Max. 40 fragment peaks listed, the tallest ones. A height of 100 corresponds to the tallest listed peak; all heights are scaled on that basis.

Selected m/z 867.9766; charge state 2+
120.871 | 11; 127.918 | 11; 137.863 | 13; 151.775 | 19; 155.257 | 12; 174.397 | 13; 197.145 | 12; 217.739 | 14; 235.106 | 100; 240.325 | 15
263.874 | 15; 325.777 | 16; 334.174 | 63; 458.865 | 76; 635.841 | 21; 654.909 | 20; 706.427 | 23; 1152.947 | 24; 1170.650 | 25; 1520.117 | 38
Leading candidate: YAVIQDEPLWIIFK
Confidence in the match: low
What each peak is: 235.106 [b2]; 334.174 [b3]; 635.841 [y10-H2O 2+]; 706.427 [y5]

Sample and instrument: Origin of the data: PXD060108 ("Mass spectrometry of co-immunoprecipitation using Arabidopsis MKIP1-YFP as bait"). The specimen is from Arabidopsis thaliana. Co-immunoprecipitation with anti-YFP beads coupled to shotgun proteomics was used to identify proteins bound to the plastid protein MKIP1 in Arabidopsis lines expressing MKIP1-YFP, with untransformed wild-type (Col-0) plants as controls. Three independent experiments with multiple replicate plants were analysed separately. Sample details: strain: Col-0; extract: anti-YFP co-immunoprecipitate. Proteolysis was carried out with trypsin. Spectra were acquired on Q Exactive. Where isotope peaks gave a fragment's charge, it was converted to its singly charged m/z.